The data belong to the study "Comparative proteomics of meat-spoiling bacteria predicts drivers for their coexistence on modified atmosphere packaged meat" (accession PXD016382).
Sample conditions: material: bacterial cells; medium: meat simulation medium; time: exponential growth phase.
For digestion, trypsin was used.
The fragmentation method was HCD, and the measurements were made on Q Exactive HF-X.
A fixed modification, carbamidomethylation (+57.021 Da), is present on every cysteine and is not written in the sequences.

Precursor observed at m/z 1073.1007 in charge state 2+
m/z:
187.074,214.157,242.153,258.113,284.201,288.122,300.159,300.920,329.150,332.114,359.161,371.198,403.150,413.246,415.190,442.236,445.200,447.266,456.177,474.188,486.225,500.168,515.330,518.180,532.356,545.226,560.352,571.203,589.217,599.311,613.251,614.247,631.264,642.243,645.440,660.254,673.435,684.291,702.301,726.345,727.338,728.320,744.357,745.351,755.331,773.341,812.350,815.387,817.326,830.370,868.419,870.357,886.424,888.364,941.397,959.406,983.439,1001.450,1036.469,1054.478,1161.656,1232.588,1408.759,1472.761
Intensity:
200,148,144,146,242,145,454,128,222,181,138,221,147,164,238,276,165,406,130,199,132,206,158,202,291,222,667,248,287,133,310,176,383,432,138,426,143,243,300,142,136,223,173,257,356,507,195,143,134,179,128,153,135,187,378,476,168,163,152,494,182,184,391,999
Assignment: GILYLIPTPIGNLEDM[Oxidation]TLR (tentative)
Interpreted peaks: 1472.761 (y13); 560.352 (b5); 447.266 (b4); 1408.759 (y13-CH4SO); 532.356 (a5); 284.201 (b3); 673.435 (b6); 645.440 (a6)